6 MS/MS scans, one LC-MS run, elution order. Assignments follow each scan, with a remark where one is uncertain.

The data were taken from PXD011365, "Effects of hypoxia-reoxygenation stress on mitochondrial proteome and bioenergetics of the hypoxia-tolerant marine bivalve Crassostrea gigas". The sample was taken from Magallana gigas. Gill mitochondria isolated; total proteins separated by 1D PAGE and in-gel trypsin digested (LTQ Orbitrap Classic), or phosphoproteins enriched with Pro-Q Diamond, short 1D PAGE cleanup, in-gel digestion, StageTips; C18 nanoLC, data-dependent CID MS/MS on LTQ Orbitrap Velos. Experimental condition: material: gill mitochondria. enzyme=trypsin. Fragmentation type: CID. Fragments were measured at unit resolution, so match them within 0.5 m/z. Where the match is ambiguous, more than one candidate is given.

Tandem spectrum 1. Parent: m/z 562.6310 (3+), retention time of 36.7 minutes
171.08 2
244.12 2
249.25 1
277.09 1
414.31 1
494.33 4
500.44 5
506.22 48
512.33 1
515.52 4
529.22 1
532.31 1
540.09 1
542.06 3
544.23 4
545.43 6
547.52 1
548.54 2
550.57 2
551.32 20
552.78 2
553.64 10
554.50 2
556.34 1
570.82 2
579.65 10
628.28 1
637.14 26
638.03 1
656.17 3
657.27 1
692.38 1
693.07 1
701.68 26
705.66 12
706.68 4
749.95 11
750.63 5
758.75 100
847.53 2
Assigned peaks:
y10++	579.65
y11++	637.14
y12++	701.68
y13++	758.75
y13+++	506.22
Possible sequences:
#1 GLNEDQNTGIEIVRK - fairly confident
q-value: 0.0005

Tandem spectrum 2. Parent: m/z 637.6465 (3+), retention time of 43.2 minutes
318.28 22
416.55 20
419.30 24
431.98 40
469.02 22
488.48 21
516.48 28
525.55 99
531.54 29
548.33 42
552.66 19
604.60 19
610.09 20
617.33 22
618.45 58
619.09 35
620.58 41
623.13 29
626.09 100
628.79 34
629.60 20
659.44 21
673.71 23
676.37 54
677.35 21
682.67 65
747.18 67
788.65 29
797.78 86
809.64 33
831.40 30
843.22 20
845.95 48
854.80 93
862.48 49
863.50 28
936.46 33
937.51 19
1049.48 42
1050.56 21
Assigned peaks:
y3	318.28
y4	419.30
y5	548.33
y6	676.37
y7	862.48
y7++	431.98
y8++	488.48
y9++	552.66
b9	936.46
b9++	469.02
b10	1049.48
b10++	525.55
b11++	618.45
b12++	682.67
b13++	747.18
b14++	797.78
b15++	854.80
y6-NH3	659.44
b10-H2O++	516.48
b14-H2O++	788.65
y6 isotope	677.35
y7 isotope	863.50
b9 isotope	937.51
b10 isotope	1050.56
Possible sequences:
#1 AHIETTGPEIWQETNGK - confident
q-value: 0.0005

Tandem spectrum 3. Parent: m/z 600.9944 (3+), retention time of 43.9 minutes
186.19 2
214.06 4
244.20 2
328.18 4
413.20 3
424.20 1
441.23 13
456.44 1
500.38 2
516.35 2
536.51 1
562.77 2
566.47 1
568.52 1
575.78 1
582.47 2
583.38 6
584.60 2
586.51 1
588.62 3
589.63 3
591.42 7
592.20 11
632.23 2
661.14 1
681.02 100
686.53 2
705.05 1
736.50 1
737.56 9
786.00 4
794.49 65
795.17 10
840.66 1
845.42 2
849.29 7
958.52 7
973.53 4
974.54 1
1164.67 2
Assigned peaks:
y13++	681.02
y14++	737.56
y15++	794.49
b2	214.06
b3	328.18
b4	441.23
a4	413.20
Possible sequences:
#1 NVNIPVPAGVEHGQTIR - fairly confident
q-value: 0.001

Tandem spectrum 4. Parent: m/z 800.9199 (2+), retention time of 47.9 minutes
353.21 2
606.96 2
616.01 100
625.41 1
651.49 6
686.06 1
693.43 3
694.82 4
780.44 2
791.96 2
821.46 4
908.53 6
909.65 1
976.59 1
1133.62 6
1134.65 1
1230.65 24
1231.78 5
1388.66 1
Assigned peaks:
y5	625.41
y7	821.46
y8	908.53
y11	1133.62
y12	1230.65
y12++	616.01
y13++	651.49
y14++	694.82
b8	693.43
b9	780.44
b11	976.59
y12-H2O++	606.96
b4-H2O	353.21
y8 isotope	909.65
y11 isotope	1134.65
y12 isotope	1231.78
Possible sequences:
#1 VLSAPPGASPVSFSER - fairly confident
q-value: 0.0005

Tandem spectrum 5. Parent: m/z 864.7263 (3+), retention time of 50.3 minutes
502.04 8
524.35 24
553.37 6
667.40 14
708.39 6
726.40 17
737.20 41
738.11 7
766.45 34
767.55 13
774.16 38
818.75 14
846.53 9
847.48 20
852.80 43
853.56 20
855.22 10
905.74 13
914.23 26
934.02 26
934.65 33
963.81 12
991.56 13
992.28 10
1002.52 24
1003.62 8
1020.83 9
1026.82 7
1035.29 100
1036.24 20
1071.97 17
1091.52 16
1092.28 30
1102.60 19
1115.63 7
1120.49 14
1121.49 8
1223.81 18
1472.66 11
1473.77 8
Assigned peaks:
y4	553.37
y5	667.40
y6	766.45
y8	1002.52
y8++	502.04
y9	1115.63
y12	1472.66
y12++	737.20
y13++	818.75
y15++	905.74
y16++	934.02
y17++	991.56
y18++	1035.29
y19++	1091.52
y20+++	774.16
b5	524.35
b7	726.40
b11	1120.49
b17++	914.23
b18++	963.81
b19++	1020.83
b22++	1223.81
y7-H2O	847.48
y18-NH3++	1026.82
b7-H2O	708.39
y6 isotope	767.55
y8 isotope	1003.62
b11 isotope	1121.49
y12 isotope	1473.77
Possible sequences:
#1 GSEHLSDGSSYPMELHVVNYNEK - confident
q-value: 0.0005

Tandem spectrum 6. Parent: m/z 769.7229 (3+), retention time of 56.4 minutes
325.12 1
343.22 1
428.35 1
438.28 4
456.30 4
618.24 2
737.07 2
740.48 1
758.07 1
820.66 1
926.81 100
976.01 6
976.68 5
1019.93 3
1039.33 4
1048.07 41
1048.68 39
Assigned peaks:
y17++	926.81
y18++	976.01
y19++	1019.93
y20++	1048.07
y21+++	737.07
b5	456.30
b5-H2O	438.28
Possible sequences:
#1 VIGSVPDMDAADTEKAVQVAYK - tentative